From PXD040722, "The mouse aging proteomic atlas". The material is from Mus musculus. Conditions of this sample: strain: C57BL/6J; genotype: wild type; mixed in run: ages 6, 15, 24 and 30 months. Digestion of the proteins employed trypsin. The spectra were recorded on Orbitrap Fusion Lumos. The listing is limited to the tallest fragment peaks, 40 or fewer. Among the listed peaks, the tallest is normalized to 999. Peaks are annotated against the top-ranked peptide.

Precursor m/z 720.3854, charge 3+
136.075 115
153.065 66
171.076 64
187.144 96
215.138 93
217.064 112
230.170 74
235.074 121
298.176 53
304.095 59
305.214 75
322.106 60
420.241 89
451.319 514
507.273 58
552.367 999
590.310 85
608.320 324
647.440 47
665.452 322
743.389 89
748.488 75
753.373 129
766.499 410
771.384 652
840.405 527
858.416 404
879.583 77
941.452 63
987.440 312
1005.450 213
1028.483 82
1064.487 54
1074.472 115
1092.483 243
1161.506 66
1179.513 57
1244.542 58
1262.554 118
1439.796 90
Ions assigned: y_2 at 552.367 | b_4 at 771.384 | b_5-H2O at 840.405 | y_1 at 451.319 | y_4 at 766.499 | b_5 at 858.416 | b_3 at 608.320 | y_3 at 665.452 | b_6-H2O at 987.440 | b_7 at 1092.483 | b_6 at 1005.450 | b_4-H2O at 753.373 | internal SM(+15.99) at 235.074 | b_9-H2O at 1262.554 | immonium Y at 136.075 | b_7-H2O at 1074.472 | internal SM(+15.99)-H2O at 217.064 | internal TL-CO at 187.144 | internal TL at 215.138 | b_1 at 420.241 | a_4 at 743.389 | b_3-H2O at 590.310 | b_7-CH4SO at 1028.483 | y_5 at 879.583 | whole tag at 305.214 | y_4-H2O at 748.488 | b_8-H2O at 1161.506 | b_6-CH4SO at 941.452 | internal SM(+15.99)S at 322.106 | internal SM(+15.99)S-H2O at 304.095 | b_2 at 507.273 | b_8 at 1179.513 | a_7 at 1064.487 | y_3-H2O at 647.440
Sequence: (+304.21)-DSTYSM(+15.99)SSTLTLTK(+304.21)
Posterior probability: 0.99
Modifications: a TMTpro tag on the N-terminus, oxidation on M6 and a TMTpro tag on K14
Monoisotopic mass: 2158.1324 Da
Mass error: +0.9 ppm
Cleavages seen: 13 of 13
Precursor neutral mass: 2158.134 Da